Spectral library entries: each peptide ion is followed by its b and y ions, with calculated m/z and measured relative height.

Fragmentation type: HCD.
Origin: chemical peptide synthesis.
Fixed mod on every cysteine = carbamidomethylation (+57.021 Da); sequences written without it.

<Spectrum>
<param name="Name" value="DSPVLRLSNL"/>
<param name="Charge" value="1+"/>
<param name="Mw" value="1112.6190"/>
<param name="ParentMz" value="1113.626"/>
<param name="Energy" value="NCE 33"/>
<x>300.119 399.187 446.261 512.271 602.362 668.373 715.446 781.457 868.489 911.567 982.532 998.599</x>
<RelativeIntensity>40 130 10 50 20 110 20 20 40 60 50 999</RelativeIntensity>
<annotation>"b3" "b4" "y4" "b5" "y5" "b6" "y6" "b7" "b8" "y8" "b9" "y9"</annotation>
</Spectrum>

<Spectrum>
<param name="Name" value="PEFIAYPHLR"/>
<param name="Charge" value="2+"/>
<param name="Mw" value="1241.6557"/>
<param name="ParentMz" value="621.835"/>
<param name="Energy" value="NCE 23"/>
<x>175.119 227.103 288.203 374.171 425.262 487.255 508.787 522.315 558.292 573.309 685.378 721.356 756.415 869.499 1016.568 1068.551 1145.610</x>
<RelativeIntensity>90 689 40 649 20 340 210 859 390 140 649 350 999 470 809 80 120</RelativeIntensity>
<annotation>"y1" "b2" "y2" "b3" "y3" "b4" "y8^2" "y4" "b5" "y9^2" "y5" "b6" "y6" "y7" "y8" "b9" "y9"</annotation>
</Spectrum>

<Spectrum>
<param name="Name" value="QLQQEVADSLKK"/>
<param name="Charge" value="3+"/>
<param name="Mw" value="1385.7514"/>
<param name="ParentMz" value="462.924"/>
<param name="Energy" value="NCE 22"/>
<x>147.113 238.166 242.150 275.208 295.679 331.198 370.208 380.732 388.292 445.253 475.324 498.267 509.282 573.312 590.351 620.830 627.310 629.854 661.388 726.378 760.456 889.499</x>
<RelativeIntensity>77 77 173 38 96 442 96 384 38 480 154 96 999 730 327 19 307 154 692 58 154 38</RelativeIntensity>
<annotation>"y1" "y4^2" "b2" "y2" "y5^2" "y6^2" "b3" "y7^2" "y3" "y8^2" "y4" "b4" "y9^2" "y10^2" "y5" "b11^2" "b5" "y11^2" "y6" "b6" "y7" "y8"</annotation>
</Spectrum>

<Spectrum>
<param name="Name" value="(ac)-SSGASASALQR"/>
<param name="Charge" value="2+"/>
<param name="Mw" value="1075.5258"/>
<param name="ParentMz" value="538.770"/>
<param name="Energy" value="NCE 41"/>
<x>175.119 217.082 274.103 303.178 345.140 416.262 432.173 487.299 574.331 645.368 732.400 803.437 860.458 947.490</x>
<RelativeIntensity>480 20 519 140 160 190 30 200 759 519 999 190 140 40</RelativeIntensity>
<annotation>"y1" "b2" "b3" "y2" "b4" "y3" "b5" "y4" "y5" "y6" "y7" "y8" "y9" "y10"</annotation>
</Spectrum>

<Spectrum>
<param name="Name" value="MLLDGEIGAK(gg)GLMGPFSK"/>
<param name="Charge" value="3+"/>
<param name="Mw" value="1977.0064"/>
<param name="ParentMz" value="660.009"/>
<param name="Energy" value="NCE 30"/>
<x>147.113 234.145 245.132 358.216 381.213 473.243 478.266 535.287 539.789 575.308 603.819 659.307 660.361 666.328 724.882 753.393 779.412 810.906 829.412 836.433 867.448 923.990 1078.571 1149.609 1199.609 1206.630 1319.714</x>
<RelativeIntensity>120 220 999 90 30 70 190 689 140 80 220 80 829 460 60 260 190 440 30 949 879 190 320 180 40 749 160</RelativeIntensity>
<annotation>"y1" "y2" "b2" "b3" "y3" "b4" "y4" "y5" "y9^2" "y10^2" "y11^2" "b6" "y12^2" "y6" "y13^2" "y14^2" "y7" "y15^2" "b8" "y8" "y16^2" "y17^2" "y9" "y10" "b11" "y11" "y12"</annotation>
</Spectrum>

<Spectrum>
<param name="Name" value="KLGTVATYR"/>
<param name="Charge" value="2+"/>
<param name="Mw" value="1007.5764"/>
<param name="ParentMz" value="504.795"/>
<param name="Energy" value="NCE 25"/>
<x>175.119 242.186 299.208 338.182 400.255 439.230 499.324 510.267 570.361 609.336 671.409 710.383 767.405 834.472 880.489</x>
<RelativeIntensity>50 170 30 20 30 40 50 180 20 140 10 80 999 20 639</RelativeIntensity>
<annotation>"y1" "b2" "b3" "y2" "b4" "y3" "b5" "y4" "b6" "y5" "b7" "y6" "y7" "b8" "y8"</annotation>
</Spectrum>

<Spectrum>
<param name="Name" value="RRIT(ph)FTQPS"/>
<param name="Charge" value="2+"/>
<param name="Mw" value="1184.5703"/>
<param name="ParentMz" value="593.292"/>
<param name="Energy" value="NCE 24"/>
<x>106.050 203.103 313.210 331.161 426.294 428.215 432.209 492.245 540.771 579.277 607.308 754.376 855.424 983.482</x>
<RelativeIntensity>30 859 30 80 40 20 50 999 100 120 160 150 140 719</RelativeIntensity>
<annotation>"y1" "y2" "b2" "y3" "b3" "b6^2" "y4" "b7^2" "b8^2" "y5" "b4" "b5" "b6" "b7"</annotation>
</Spectrum>

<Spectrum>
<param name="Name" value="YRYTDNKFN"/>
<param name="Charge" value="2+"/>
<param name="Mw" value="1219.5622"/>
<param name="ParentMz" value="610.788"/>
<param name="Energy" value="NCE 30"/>
<x>133.061 280.129 320.172 408.224 471.227 483.235 522.267 544.762 584.283 699.310 813.353 901.405 941.448</x>
<RelativeIntensity>143 365 63 63 143 32 159 999 79 571 301 48 682</RelativeIntensity>
<annotation>"y1" "y2" "b2" "y3" "b7^2" "b3" "y4" "b8^2" "b4" "b5" "b6" "y7" "b7"</annotation>
</Spectrum>

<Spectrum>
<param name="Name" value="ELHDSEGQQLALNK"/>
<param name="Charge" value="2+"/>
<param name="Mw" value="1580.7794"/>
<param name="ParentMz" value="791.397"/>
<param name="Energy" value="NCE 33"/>
<x>147.113 261.156 374.240 380.193 445.277 448.691 495.220 512.720 558.361 569.262 582.252 604.781 661.323 670.334 686.420 711.294 726.876 768.316 814.478 871.500 896.374 1000.542 1024.433 1087.574 1137.517 1202.601 1208.554 1321.638 1339.660 1435.681</x>
<RelativeIntensity>230 849 440 509 509 80 240 240 190 120 120 50 110 999 90 120 90 70 40 230 230 120 320 350 190 460 240 90 70 20</RelativeIntensity>
<annotation>"y1" "y2" "y3" "b3" "y4" "b8^2" "b4" "b9^2" "y5" "b10^2" "b5" "b11^2" "b12^2" "y12^2" "y6" "b6" "y13^2" "b7" "y7" "y8" "b8" "y9" "b9" "y10" "b10" "y11" "b11" "b12" "y12" "b13"</annotation>
</Spectrum>

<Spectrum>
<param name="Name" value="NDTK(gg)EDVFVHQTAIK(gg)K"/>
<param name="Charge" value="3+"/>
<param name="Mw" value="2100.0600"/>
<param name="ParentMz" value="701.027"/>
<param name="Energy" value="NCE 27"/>
<x>147.113 230.077 331.125 389.251 470.272 502.335 519.806 573.263 573.372 593.341 642.875 650.302 674.420 700.388 702.305 714.331 764.910 802.478 856.916 885.979 916.401 936.502 939.537 994.016 1038.605 1063.469 1162.537 1185.674</x>
<RelativeIntensity>70 280 80 240 320 60 110 80 80 190 180 60 230 999 40 50 809 230 40 509 70 390 260 80 40 60 80 40</RelativeIntensity>
<annotation>"y1" "b2" "b3" "y2" "y7^2" "y3" "y8^2" "b4" "y4" "y9^2" "y10^2" "b10^2" "y5" "y11^2" "b5" "b11^2" "y12^2" "y6" "b14^2" "y13^2" "b7" "y14^2" "y7" "y15^2" "y8" "b8" "b9" "y9"</annotation>
</Spectrum>